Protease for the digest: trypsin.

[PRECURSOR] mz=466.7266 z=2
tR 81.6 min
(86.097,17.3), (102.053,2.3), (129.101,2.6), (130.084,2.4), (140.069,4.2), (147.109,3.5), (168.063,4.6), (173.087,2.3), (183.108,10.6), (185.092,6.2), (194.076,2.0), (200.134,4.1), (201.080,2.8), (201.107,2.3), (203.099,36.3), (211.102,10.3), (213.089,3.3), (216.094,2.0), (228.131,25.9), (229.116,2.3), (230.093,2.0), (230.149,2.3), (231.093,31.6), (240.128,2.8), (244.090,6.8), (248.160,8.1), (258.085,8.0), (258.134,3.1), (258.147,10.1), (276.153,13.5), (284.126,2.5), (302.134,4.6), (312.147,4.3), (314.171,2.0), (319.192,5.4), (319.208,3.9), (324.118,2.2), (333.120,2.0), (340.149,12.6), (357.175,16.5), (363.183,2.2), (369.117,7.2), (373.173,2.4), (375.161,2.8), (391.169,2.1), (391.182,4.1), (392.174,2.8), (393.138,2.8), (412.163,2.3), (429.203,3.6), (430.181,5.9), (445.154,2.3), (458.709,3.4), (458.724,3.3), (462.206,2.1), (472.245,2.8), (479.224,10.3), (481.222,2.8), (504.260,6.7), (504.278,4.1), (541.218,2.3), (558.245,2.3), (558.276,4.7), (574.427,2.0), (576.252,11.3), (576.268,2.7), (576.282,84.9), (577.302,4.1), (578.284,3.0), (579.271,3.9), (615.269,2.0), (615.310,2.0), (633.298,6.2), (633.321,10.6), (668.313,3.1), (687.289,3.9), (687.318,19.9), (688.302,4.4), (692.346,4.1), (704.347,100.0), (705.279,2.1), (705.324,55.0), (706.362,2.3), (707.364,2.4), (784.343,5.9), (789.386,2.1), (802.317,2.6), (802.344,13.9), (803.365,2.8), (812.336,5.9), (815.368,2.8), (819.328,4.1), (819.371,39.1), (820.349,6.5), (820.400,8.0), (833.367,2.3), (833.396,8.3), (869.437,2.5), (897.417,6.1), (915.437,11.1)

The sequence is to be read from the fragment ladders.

The precursor at m/z 466.7266, charge 2+, has a neutral mass of 931.439 Da.

For the y series, read from the C-terminus and start from water plus a proton (19.018):
y2 248.160: +229.142 = a gap (could be K + T, in either order)
y3 319.192: +71.032 = A
y4 479.224: +160.032 = C(+57.02)
y5 576.282: +97.058 = P
y6 705.324: +129.042 = E
y7 819.371: +114.047 = N
From the end of the y ladder to the whole peptide (MH+): 113.07 = L/I

b fragments, read from the N-terminus, starting with one proton (1.007):
b2 228.131: +227.124 = a gap (could be A + R, or L/I + N, or Q + V, in either order)
b3 357.175: +129.044 = E

Combined: LNEPC[+57.0215]A(229.142 Da). These steps give only the mass of each gap. L = Leu or Ile.

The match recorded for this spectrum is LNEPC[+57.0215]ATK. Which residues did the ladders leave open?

The gap of 229.142 is TK, calculated 229.143.
Its calculated mass is 931.443 Da, and the precursor gives 931.439.

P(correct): 99%
Assigned peaks: y2 = 248.160; y3 = 319.192; y4 = 479.224; y5 = 576.282; y6 = 705.324; y7 = 819.371; b2 = 228.131; b3 = 357.175; y1-18 = 129.101; y2-18 = 230.149; y4-17 = 462.206; y5-18 = 558.276; y6-18 = 687.318; y6-17 = 688.302; y7-17 = 802.344; b3-17 = 340.149; internal C[+57.0215]AT = 333.120; imm. L/I = 86.097